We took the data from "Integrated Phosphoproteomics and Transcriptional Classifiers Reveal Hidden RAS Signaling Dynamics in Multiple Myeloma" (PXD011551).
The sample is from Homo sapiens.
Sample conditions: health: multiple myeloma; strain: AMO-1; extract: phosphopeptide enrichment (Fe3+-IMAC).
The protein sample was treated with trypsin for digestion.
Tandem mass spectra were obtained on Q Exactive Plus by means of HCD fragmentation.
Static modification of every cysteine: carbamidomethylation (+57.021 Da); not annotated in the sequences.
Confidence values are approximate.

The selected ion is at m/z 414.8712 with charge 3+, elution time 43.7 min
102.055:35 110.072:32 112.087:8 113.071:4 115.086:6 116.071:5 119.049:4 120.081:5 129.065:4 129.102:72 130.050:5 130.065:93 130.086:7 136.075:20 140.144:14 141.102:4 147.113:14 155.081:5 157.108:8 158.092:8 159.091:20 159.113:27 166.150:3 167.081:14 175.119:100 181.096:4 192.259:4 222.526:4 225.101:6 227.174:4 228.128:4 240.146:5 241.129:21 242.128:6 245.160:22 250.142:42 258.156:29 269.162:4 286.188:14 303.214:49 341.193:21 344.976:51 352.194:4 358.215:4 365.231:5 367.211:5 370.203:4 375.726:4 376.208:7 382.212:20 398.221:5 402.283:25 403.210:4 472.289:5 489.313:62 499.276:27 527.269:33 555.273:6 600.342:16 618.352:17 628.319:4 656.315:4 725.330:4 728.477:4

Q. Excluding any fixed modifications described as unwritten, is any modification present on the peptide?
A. Yep: phosphorylation on T3.

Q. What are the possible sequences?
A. TRT[Phospho]WESVKR, very high

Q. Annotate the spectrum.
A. immonium E (102.055); immonium R-NH3 (112.087); y1-H2O (157.108); y1-NH3 (158.092); immonium W (159.091); y1 (175.119); b2-H2O (240.146); b2-NH3 (241.129); y4++ (245.160); b2 (258.156); y2-NH3 (286.188); y2 (303.214); b3-H3PO4 (341.193); precursor-H3PO4+++ (382.212); y3 (402.283); y4-NH3 (472.289); y4 (489.313); b4-H3PO4 (527.269); y5-H2O (600.342); y5 (618.352); b5-H3PO4 (656.315)

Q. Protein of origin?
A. ADP-sugar pyrophosphatase (NUDT5, Q9UKK9), residues 43 to 51.

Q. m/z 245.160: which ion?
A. m/z 245.160 is identified as y4++, representing the last 4 residues (SVKR), charge 2+.

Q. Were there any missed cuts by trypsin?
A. 2: after R2 and K8.

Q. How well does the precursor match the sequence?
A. Theoretical m/z = 414.8712, thus error = 0.0 ppm.